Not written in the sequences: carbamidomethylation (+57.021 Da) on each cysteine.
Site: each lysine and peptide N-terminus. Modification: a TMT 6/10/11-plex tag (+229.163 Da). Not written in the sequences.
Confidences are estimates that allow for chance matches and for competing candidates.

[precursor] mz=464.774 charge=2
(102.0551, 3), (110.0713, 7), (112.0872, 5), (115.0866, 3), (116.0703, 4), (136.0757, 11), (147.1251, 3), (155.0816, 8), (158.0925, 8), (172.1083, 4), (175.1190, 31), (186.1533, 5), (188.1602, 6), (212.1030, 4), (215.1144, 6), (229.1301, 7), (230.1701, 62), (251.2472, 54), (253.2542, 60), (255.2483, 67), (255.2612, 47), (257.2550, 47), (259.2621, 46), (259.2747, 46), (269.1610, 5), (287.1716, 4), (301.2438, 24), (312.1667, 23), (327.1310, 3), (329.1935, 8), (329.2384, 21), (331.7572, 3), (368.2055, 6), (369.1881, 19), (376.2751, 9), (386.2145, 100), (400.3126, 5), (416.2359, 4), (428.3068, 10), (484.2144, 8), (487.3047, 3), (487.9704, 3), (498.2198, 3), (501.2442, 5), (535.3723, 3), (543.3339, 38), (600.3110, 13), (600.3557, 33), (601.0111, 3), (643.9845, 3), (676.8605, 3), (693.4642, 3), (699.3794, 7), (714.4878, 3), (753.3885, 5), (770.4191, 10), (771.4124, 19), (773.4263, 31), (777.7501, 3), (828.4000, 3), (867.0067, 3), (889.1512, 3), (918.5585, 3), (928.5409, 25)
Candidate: VVDGPGR, probability 0.98
PTMs: only the fixed ones
Molecular formula: C37[13C]4H70N11[15N]O12
Calculated mass: 927.5341 Da
Explained intensity: 45%
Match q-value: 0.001
Protein: Proprotein convertase subtilisin/kexin type 5 (MGAL_10B076407, A0A8B6DSJ3)
Protein's organism: Mytilus galloprovincialis
Precursor neutral mass: 927.533 Da
Order not fixed by the main ion series: P5-G6
Marked peaks: 175.12 y(1), 329.19 y(3), 386.21 y(4), 501.24 y(5), 600.31 y(6), 329.24 b(1), 428.31 b(2), 543.33 b(3), 600.36 b(4), 158.09 y(1)-NH3, 215.11 y(2)-NH3, 312.17 y(3)-NH3, 368.21 y(4)-H2O, 369.19 y(4)-NH3, 484.21 y(5)-NH3, 301.24 a(1), 400.31 a(2), 928.54 precursor, 212.10 internal-GPG, 327.13 internal-DGPG, 112.09 imm R-NH3, 230.17 intact tag

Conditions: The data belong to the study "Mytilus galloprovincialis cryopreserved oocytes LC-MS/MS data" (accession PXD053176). Source species: Mytilus galloprovincialis. The sample: material: oocytes; multiplexed conditions: seawater control, DMSO 1.5 M, ethylene glycol 1.5 M, each cryoprotectant with flash freezing or monitored slow freezing; fraction: 2. Enzymatic digestion was performed using trypsin. Instrument for these spectra: LTQ Orbitrap Elite.